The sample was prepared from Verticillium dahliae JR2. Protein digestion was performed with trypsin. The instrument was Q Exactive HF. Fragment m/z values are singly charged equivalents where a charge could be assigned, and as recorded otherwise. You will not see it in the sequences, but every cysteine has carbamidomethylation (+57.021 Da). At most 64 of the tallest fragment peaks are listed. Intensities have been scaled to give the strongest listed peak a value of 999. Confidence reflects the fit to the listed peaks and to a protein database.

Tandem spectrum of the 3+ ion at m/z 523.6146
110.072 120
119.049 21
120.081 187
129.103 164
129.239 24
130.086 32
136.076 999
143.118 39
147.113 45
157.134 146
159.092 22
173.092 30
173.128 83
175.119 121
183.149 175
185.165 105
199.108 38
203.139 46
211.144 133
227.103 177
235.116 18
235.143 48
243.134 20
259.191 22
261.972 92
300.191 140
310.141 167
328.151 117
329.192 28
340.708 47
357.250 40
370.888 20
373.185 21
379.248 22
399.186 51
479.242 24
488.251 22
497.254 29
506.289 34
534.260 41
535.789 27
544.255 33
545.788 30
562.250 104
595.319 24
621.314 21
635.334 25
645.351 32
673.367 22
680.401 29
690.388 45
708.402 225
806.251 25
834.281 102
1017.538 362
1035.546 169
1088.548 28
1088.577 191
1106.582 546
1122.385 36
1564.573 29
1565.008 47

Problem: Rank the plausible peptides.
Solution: KHLESLPETAYPLA
Match probability: 99%
Also possible: n/a

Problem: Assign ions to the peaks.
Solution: {"imm(H)": 110.072, "imm(Y)": 136.076, "int. TA": 173.092, "int. LP-CO": 183.149, "int. PE-CO": 199.108, "y2": 203.139, "int. LP": 211.144, "int. PE": 227.103, "int. LE": 243.134, "y3": 300.191, "int. PET-H2O": 310.141, "int. PET": 328.151, "b3": 379.248, "int. PETA": 399.186, "int. PETAY": 562.250, "b5": 595.319, "y6": 635.334, "b6-H2O": 690.388, "b6": 708.402, "b9-H2O": 1017.538, "b9": 1035.546, "b10-H2O": 1088.577, "b10": 1106.582}

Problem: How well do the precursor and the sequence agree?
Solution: Calc. m/z 523.6155, error -1.7 ppm.

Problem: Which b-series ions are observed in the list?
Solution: b3, b5, b6, b9 and b10.